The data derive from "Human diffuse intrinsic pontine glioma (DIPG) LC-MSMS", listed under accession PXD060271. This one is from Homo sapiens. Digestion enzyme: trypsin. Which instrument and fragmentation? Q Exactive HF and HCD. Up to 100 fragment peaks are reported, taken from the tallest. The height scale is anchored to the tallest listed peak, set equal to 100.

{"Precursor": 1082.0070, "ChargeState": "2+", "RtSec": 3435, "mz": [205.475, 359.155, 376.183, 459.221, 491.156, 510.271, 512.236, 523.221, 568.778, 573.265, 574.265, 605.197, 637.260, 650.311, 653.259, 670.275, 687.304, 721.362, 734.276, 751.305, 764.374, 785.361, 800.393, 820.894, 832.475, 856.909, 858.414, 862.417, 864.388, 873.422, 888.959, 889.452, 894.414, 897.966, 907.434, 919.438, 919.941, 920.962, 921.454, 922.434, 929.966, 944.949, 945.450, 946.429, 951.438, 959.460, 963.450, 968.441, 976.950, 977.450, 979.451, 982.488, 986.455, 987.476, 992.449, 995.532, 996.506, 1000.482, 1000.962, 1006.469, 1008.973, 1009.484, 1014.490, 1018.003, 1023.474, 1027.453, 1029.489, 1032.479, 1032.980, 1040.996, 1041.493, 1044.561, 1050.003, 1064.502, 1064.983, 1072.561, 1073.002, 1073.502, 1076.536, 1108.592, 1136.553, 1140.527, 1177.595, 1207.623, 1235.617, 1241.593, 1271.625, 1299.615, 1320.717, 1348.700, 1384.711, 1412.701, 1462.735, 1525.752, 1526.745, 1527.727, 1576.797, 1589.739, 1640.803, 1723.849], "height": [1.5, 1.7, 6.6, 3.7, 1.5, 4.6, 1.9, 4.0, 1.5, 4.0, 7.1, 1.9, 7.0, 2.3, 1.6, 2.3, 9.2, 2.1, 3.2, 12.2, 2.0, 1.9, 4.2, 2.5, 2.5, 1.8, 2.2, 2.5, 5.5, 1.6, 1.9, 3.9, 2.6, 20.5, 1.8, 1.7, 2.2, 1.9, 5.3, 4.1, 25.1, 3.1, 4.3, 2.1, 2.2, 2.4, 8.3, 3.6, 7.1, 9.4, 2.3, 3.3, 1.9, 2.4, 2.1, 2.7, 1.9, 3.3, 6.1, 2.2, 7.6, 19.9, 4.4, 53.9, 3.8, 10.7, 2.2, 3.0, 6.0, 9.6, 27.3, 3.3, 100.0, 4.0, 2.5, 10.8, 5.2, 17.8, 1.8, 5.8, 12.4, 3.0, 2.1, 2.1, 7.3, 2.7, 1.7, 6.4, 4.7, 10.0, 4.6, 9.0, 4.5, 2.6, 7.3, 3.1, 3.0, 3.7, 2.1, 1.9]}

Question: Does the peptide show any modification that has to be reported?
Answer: Yes, the peptide bears acetylation on the N-terminus, oxidation on M1 and oxidation on M14.

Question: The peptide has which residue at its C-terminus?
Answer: K = lysine.

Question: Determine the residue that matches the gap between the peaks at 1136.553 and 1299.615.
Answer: The residue matching the gap of 163.062 is tyrosine (Y), residue mass 163.063.

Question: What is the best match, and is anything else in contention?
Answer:
1. [+42.0106]-M[+15.9949]DIRPNHTIYINNM[+15.9949]NDK, probability 0.99

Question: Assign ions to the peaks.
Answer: y3-17 359.155, y3 376.183, y4-64 459.221, int NM[+15.9949]ND 491.156, b4-64 510.271, b8^2 512.236, y4 523.221, b9^2 568.778, y5-64 573.265, b4 574.265, y5 637.260, b10^2 650.311, y6-64 687.304, b6-64 721.362, y6-17 734.276, y6 751.305, b6 785.361, y7-64 800.393, b13^2 820.894, y7 864.388, y14^2 873.422, b14^2 894.414, y15-64^2 897.966, y15-18^2 920.962, y15-17^2 921.454, y15^2 929.966, b15^2 951.438, y8-64 963.450, y16^2 987.476, b8 1023.474, y8 1027.453, parent-64^2 1050.003, b9-64 1072.561, parent-18^2 1073.002, y9-64 1076.536, b9 1136.553, y9 1140.527, b10-64 1235.617, y10 1241.593, a10 1271.625, b10 1299.615, b11-64 1348.700, a11 1384.711, b11 1412.701, b12 1526.745, b13-64 1576.797, y13 1589.739, b13 1640.803

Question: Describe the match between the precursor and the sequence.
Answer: Computed m/z 1082.0015, giving +5.1 ppm error.

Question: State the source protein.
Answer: U2 small nuclear ribonucleoprotein B'' (SNRPB2, P08579), residues 1 to 17.

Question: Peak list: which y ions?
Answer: y3, y4, y5, y6, y7, y8, y9, y10, y13, y14, y15 and y16.